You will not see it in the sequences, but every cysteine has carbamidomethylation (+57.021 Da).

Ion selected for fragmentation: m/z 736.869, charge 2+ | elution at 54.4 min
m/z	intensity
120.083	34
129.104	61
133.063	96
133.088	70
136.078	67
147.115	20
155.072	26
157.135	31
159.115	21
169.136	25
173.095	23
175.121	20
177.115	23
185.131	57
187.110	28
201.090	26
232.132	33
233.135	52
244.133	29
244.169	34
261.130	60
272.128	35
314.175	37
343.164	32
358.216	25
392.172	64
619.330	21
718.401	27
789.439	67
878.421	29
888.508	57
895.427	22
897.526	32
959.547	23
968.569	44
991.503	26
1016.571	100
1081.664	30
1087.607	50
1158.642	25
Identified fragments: y1+ +N = 133.063; y2+ +V = 232.132; b8+ = 878.421; b9+ +L = 991.503; F immonium = 120.083; Y immonium = 136.078
Proposed sequence: MDKIGADFLYSVN, 65%
Measured neutral mass: 1471.723 Da

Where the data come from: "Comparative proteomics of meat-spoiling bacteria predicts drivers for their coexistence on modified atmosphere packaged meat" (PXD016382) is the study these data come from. Conditions of this sample: material: bacterial cells; medium: meat simulation medium; time: exponential growth phase. The peptides result from digestion with trypsin. Acquired on Q Exactive HF-X with HCD.